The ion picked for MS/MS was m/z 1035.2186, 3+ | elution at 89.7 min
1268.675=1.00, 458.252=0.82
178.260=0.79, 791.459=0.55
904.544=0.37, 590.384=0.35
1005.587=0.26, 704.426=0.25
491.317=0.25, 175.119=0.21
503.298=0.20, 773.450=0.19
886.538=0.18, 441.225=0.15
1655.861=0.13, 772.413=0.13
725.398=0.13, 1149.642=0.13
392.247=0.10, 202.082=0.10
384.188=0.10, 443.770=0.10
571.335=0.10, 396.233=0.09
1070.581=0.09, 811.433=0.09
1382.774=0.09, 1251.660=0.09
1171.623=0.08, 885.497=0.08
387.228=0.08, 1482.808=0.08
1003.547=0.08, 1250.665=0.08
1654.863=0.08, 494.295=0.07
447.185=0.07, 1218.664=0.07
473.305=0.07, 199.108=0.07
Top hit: [+304.2071]-SVVNSITGSSNVGDTLPTGQLSNIPWR
Confidence: very high
Could also be: -
Molecular formula: C128[13C]7H220N36[15N]2O45
Calculated monoisotopic mass: 3102.6270 Da
Precursor mass error: +2.2 ppm
Intensity explained: 77%
Bonds covered: 18 of 26
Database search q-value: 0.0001
From protein: AP-3 complex subunit mu-1 (Ap3m1, Q9JKC8)
Location: 142-168
Order not shown by the fragments: G8-S9, S10-V12, G13-D14, T15-L16, G19-Q20, S22-N23, P25-W26
Fragment assignments: 175.119 = y1 | 199.108 = int. PT | 202.082 = int. NS | 384.188 = int. PTGQ | 392.247 = b1 | 441.225 = y3-17 | 458.252 = y3 | 473.305 = b2-18 | 491.317 = b2 | 571.335 = y4 | 590.384 = b3 | 704.426 = b4 | 772.413 = y6 | 773.450 = b5-18 | 791.459 = b5 | 885.497 = y7 | 886.538 = b6-18 | 904.544 = b6 | 1005.587 = b7 | 1070.581 = y9 | 1149.642 = b9 | 1171.623 = y10 | 1218.664 = b10-18 | 1250.665 = y11-18 | 1251.660 = y11-17 | 1268.675 = y11 | 1482.808 = y13 | 1654.863 = y15 | 1655.861 = y15+i

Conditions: This sample is of Mus musculus origin. Experimental condition: material: heart. Enzyme: trypsin. Instrument: Orbitrap Fusion Lumos; fragmentation: HCD.